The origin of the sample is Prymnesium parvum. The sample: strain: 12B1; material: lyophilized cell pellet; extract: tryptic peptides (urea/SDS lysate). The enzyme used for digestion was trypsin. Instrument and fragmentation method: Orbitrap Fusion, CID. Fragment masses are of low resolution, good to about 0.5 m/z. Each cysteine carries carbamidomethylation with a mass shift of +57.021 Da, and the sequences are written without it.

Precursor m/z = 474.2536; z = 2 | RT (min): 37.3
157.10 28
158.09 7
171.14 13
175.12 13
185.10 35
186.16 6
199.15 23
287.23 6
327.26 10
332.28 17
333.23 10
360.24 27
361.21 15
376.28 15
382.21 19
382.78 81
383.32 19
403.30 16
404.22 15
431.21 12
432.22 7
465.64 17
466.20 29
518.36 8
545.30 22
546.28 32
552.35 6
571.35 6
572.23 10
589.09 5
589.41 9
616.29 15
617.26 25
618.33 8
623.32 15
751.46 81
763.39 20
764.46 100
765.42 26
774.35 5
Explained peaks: 157.10 is a2 or y1-H2O; 175.12 is y1; 185.10 is b2; 332.28 is b3; 360.24 is y3; 382.21 is y7++; 403.30 is b4; 431.21 is y4; 545.30 is y5; 571.35 is b6-NH3; 616.29 is y6; 763.39 is y7
Sequence: AIFANAGQR
Reliability: high
Mods: none | Chemical formula: C41H66N14O12 | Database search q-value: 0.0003 | Protein's organism: Prymnesium parvum